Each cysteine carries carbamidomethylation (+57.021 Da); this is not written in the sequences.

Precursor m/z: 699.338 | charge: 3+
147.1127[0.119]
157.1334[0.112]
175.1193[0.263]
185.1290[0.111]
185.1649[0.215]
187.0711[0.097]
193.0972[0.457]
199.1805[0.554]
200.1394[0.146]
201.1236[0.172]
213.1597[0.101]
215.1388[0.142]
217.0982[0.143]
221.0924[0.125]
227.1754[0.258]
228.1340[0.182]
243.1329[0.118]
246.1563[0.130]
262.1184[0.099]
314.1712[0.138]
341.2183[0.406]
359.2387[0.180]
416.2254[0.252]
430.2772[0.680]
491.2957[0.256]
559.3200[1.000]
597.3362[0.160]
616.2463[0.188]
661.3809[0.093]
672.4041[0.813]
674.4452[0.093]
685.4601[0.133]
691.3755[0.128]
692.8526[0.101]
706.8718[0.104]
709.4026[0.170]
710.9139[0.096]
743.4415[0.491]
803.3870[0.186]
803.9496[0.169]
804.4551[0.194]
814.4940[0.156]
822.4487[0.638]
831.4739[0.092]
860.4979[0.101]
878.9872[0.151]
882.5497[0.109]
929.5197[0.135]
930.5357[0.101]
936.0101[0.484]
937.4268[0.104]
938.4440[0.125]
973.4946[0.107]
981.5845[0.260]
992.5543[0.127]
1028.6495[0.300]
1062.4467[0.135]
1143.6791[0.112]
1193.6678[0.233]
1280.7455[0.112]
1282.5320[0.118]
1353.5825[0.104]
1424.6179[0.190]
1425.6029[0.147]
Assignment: GYGFVHFETEDAALEAIAR
Confidence in the match: very high, 99%
Also possible: -
PTMs: none | Chemical formula: C95H138N24O30 | Calculated monoisotopic mass: 2095.0011 Da | Share of listed intensity explained: 36% | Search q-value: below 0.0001 | Protein: Polyadenylate-binding protein (NEMVEDRAFT_v1g230864, A7SSV8) | Protein's organism: Nematostella vectensis | Order not fixed by the main ion series: G1-Y2, G3-E8, T9-E10
Identified fragments: y(1)+ = 175.1193, y(2)+ = 246.1563, y(3)+ = 359.2387, y(4)+ = 430.2772, y(5)+ = 559.3200, y(6)+ = 672.4041, y(7)+ = 743.4415, y(9)+ = 929.5197, b(2)+ = 221.0924, b(8)+ = 937.4268, b(11)+ = 1282.5320, b(12)+ = 1353.5825, b(13)+ = 1424.6179, a(2)+ = 193.0972, int ALE = 314.1712

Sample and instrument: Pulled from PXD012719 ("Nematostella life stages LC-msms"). The specimen is from Nematostella vectensis. Proteolytic enzyme: trypsin. How were the spectra acquired? On Q Exactive, using HCD.